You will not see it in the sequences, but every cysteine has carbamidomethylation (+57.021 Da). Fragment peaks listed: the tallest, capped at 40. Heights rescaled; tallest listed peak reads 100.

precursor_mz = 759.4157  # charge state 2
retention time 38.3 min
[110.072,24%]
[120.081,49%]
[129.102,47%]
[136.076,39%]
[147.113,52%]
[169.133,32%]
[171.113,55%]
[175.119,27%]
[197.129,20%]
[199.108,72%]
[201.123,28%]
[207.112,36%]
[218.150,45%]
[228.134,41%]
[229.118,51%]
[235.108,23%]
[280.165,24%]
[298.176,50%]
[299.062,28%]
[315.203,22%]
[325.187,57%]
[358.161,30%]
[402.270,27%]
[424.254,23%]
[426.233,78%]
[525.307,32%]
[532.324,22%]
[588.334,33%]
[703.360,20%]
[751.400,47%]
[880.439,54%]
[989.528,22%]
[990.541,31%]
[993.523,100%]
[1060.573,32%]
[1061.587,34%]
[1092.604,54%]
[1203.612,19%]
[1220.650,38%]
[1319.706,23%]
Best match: TPVQVLEYGEAIAK
Confidence: confident
Modifications: none
Molecular formula: C69H112N16O22
Calculated monoisotopic mass: 1516.8137 Da
Error: +2.1 ppm
Bonds covered: 10 of 13
From protein: Sorbin and SH3 domain-containing protein 1 (SORBS1, Q9BX66)
Protein positions: 862-875
Measured neutral mass: 1516.817 Da
Explained peaks:
[110.072,24%] [n/a]
[120.081,49%] [n/a]
[129.102,47%] [y1-18]
[136.076,39%] [Y immonium]
[147.113,52%] [y1]
[169.133,32%] [internal PV-28]
[171.113,55%] [a2]
[175.119,27%] [n/a]
[197.129,20%] [internal PV]
[199.108,72%] [b2]
[201.123,28%] [y2-17]
[207.112,36%] [n/a]
[218.150,45%] [y2]
[228.134,41%] [internal VQ]
[229.118,51%] [n/a]
[235.108,23%] [n/a]
[280.165,24%] [b3-18]
[298.176,50%] [b3]
[299.062,28%] [n/a]
[315.203,22%] [n/a]
[325.187,57%] [internal PVQ]
[358.161,30%] [n/a]
[402.270,27%] [y4]
[424.254,23%] [internal PVQV]
[426.233,78%] [b4]
[525.307,32%] [b5]
[532.324,22%] [n/a]
[588.334,33%] [y6]
[703.360,20%] [n/a]
[751.400,47%] [y7]
[880.439,54%] [y8]
[989.528,22%] [n/a]
[990.541,31%] [n/a]
[993.523,100%] [y9]
[1060.573,32%] [n/a]
[1061.587,34%] [n/a]
[1092.604,54%] [n/a]
[1203.612,19%] [n/a]
[1220.650,38%] [y11]
[1319.706,23%] [n/a]

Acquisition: The sample was obtained from Homo sapiens. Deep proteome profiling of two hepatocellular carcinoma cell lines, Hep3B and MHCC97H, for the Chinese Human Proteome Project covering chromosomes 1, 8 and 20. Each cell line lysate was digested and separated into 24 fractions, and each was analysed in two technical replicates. Sample conditions: run type: fraction series; strain: Hep3B; material: cells; health: hepatocellular carcinoma; method: Q Exactive, data-dependent LC-MS/MS; fraction: fraction 4. The peptide ions were fragmented by HCD.